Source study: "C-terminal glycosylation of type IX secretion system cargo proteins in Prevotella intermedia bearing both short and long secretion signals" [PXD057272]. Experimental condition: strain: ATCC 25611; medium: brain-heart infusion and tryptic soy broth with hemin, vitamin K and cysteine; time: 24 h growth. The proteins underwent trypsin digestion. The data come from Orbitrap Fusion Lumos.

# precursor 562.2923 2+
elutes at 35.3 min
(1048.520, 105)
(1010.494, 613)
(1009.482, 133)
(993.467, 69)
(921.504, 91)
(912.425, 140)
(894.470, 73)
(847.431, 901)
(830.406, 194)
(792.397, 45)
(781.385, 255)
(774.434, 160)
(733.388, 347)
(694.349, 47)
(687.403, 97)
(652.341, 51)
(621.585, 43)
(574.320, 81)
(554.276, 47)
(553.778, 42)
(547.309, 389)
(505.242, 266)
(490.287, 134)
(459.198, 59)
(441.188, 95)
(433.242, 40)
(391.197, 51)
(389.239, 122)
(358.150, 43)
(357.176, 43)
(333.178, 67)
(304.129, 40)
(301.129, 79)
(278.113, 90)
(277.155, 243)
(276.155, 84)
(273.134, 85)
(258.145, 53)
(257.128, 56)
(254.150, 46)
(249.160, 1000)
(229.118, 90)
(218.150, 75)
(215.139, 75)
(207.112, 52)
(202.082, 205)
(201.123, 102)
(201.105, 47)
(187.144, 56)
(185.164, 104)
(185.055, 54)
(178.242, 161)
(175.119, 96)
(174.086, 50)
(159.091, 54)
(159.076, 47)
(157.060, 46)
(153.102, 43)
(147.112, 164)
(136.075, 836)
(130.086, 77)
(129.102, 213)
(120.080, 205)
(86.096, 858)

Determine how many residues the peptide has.
Length: 9 residues.

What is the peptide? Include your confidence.
IYNWGTLEK
Confidence in the match: firm
Other possibilities: none

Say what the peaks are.
imm(L/I) at 86.096 | y(1)-H2O at 129.102 | y(1)-NH3 at 130.086 | imm(Y) at 136.075 | y(1) at 147.112 | internal GT at 159.076 | imm(W) at 159.091 | internal TL-CO at 187.144 | internal TL at 215.139 | a(2) at 249.160 | y(2)-H2O at 258.145 | internal NW-CO at 273.134 | y(2) at 276.155 | b(2) at 277.155 | internal YN at 278.113 | internal NW at 301.129 | internal NWG at 358.150 | y(3) at 389.239 | b(3) at 391.197 | internal NWGT at 459.198 | y(4) at 490.287 | y(5) at 547.309 | parent-NH3(2+) at 553.778 | parent-NH3(2+) M+1 at 554.276 | y(6) at 733.388 | y(7) at 847.431 | y(8)-NH3 at 993.467 | y(8) at 1010.494
Further peaks fit a co-eluting peptide: SNFSIQLDAK (2+), giving b(2) at 202.082 | y(2) at 218.150 | y(3) at 333.178 | y(5) at 574.320 | y(6) at 687.403 | y(7) at 774.434 | y(8) at 921.504